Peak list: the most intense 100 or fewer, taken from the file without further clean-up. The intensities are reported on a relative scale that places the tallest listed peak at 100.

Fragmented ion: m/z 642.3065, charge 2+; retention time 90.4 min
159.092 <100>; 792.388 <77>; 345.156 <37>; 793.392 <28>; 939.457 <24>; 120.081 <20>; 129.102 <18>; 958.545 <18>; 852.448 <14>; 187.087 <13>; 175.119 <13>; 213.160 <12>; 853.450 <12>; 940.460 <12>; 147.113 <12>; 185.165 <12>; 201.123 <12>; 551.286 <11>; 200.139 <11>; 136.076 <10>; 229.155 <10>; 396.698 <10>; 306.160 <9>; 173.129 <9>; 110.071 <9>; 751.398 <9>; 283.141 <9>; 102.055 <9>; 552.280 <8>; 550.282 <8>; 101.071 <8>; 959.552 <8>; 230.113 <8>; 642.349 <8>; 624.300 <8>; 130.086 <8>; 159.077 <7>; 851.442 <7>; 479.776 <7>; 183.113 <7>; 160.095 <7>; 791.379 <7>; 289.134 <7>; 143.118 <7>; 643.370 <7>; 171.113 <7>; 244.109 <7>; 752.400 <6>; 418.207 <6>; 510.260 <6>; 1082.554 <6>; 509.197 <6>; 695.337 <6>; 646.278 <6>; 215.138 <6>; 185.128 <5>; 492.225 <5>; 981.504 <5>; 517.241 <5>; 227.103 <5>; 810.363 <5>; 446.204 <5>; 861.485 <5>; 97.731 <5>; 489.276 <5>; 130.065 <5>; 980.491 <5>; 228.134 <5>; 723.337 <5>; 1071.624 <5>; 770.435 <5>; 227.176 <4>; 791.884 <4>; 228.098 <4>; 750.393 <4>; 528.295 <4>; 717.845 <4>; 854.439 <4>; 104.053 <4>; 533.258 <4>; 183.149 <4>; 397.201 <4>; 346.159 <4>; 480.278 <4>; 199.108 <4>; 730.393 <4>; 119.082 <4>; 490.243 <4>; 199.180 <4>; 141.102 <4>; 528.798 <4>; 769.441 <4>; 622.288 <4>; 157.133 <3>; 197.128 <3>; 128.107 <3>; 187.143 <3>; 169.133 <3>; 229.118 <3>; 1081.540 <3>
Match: TGWFPANYAEK, probability 0.99
Mass error: +0.2 ppm | Explained intensity: 47% | Bonds covered: 7 of 10 | Protein match: Intersectin-1 (Itsn1, Q9Z0R4) | Residues: 786-796 | Neutral mass: 1282.598 Da
Assigned peaks: 102.055 = Imm-E; 120.081 = Imm-F; 129.102 = y1-H2O+; 130.086 = y1-NH3+; 136.076 = Imm-Y; 147.113 = y1+; 159.077 = b2+; 159.092 = Imm-W; 160.095 = Imm-W isotope; 283.141 = int PAN; 345.156 = b3+; 346.159 = b3+ isotope; 396.698 = y7++; 397.201 = y7++ isotope; 446.204 = int PANY; 492.225 = b4+; 510.260 = y4+; 517.241 = int PANYA; 624.300 = y5+; 695.337 = y6+; 792.388 = y7+; 793.392 = y7+ isotope; 939.457 = y8+; 940.460 = y8+ isotope

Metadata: Sample source (organism): Mus musculus. The sample: material: whole brain; genotype: microglia-specific Grb2 knockout (Cx3cr1-Cre Grb2 fl/fl); health: hydrocephalus. Proteins were digested with trypsin. MS2 spectra: HCD, acquired on Q Exactive Plus.